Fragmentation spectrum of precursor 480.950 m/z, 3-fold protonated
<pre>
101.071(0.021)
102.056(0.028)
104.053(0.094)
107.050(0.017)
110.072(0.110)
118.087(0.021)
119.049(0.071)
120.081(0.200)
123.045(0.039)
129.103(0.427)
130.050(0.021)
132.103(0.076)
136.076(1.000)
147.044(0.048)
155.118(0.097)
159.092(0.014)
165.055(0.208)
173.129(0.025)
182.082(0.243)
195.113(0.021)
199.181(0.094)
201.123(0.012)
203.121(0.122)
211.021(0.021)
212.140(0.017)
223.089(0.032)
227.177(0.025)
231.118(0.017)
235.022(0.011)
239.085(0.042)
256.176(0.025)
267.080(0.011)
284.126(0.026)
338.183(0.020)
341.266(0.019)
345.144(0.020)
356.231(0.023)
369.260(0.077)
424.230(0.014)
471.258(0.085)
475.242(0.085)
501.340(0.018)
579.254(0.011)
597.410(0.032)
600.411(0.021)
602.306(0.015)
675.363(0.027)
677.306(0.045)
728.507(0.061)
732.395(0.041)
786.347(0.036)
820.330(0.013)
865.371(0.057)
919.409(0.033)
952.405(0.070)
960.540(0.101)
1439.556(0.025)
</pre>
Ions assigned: 110.072 (immonium H), 136.076 (immonium Y), 182.082 (y1), 212.140 (b2-18), 338.183 (y2), 475.242 (y3), 675.363 (y5)
Best match: KTIPNVIISHRY [high]
PTMs: none | Formula: C66H109N19O17 | Calculated mass: 1439.8249 Da | Share of listed intensity explained: 36% | Organism: Homo sapiens | Residues whose order the peaks leave open: K1-I7, I8-S9

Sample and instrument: Biological source: Homo sapiens. These peptides were analyzed without prior protease digestion. Mass spectrometer used: orbitrap.